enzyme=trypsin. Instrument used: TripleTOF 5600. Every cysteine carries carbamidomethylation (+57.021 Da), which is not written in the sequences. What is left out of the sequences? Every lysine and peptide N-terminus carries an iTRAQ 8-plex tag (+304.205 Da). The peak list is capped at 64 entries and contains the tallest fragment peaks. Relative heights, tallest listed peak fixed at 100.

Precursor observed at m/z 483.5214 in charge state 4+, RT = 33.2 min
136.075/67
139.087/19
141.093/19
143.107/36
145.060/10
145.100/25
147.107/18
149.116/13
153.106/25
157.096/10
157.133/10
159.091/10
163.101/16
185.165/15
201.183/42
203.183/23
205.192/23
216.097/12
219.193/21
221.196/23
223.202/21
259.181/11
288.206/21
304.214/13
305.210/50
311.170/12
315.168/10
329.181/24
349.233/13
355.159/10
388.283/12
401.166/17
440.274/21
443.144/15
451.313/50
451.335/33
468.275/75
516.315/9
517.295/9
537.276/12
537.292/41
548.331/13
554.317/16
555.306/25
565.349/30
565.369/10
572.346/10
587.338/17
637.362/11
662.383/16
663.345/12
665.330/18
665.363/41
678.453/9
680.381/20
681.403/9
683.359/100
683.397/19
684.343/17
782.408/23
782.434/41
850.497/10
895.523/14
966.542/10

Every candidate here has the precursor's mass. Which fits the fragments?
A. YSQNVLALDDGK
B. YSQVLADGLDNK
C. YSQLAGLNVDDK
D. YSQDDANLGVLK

Best fit: B

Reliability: almost certain
Fragment ions: 136.075: Imm-Y; 305.210: intact tag; 315.168: int(SQV); 401.166: int(DGLD); 440.274: a1; 451.313: y1; 468.275: b1; 537.292: b2-18; 548.331: y2-17; 555.306: b2; 565.369: y2; 662.383: y3-18; 665.363: b3-18; 680.381: y3; 683.359: b3; 782.434: b4; 850.497: y5; 895.523: b5; 966.542: b6